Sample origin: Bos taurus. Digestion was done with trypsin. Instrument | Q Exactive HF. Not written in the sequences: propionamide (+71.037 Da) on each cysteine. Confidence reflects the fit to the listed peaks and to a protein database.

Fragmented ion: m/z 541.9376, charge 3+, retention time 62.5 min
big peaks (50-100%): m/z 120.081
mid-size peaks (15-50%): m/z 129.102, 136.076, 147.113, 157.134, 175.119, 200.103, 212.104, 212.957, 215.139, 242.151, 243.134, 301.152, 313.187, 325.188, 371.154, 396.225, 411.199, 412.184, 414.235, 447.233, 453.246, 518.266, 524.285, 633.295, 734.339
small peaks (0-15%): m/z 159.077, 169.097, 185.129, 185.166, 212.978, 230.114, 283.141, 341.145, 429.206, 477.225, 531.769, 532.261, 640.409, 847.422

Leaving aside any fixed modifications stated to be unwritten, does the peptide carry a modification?
The answer is no.

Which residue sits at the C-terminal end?
R, that is, arginine.

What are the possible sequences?
LEVSNSFLTDASQGR
Estimated confidence: confident

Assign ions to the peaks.
F immonium	120.081
y(1)	175.119
a(2)	215.139
b(2)	243.134
internal VSN-H2O	283.141
internal VSN	301.152
y(4)	447.233
y(5)	518.266
y(10)-H2O++	532.261
y(6)	633.295
y(7)	734.339
y(8)	847.422

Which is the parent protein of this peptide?
LRAT domain containing 2 (LRATD2, F6R1D7), residues 150 to 164.